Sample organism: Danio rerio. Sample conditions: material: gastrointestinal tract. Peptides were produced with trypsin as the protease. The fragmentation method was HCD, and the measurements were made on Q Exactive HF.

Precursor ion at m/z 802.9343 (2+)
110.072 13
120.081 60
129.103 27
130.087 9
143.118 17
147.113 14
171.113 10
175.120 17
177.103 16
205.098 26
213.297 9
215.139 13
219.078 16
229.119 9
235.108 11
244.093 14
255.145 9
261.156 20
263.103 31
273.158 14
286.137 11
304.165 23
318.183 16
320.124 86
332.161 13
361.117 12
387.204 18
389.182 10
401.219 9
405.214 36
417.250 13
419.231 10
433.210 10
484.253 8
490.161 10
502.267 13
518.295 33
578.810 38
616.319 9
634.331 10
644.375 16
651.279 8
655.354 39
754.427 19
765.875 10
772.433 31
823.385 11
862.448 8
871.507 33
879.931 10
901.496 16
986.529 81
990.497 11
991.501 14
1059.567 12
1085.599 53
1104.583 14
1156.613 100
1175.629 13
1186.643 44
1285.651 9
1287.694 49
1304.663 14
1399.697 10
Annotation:
m/z 120.08: imm. F
m/z 175.12: y1
m/z 177.10: a2
m/z 205.10: b2
m/z 304.17: y2
m/z 318.18: b3
m/z 401.22: b4-H2O
m/z 417.25: y3
m/z 419.23: b4
m/z 502.27: b5-H2O
m/z 644.38: y5
m/z 754.43: y6-H2O
m/z 772.43: y6
m/z 871.51: y7
m/z 986.53: y8
m/z 1085.60: y9
m/z 1186.64: y10
m/z 1287.69: y11
Best hit: GFITTVDVQQVLER (prob. 0.99)
PTMs: none
Formula: C71H117N19O23
Monoisotopic mass: 1603.8570 Da
Matched intensity: 39%
Protein: Glycerol-3-phosphate dehydrogenase, mitochondrial (gpd2, F1Q555)
Position in protein: 640-653
Observed mass: 1603.854 Da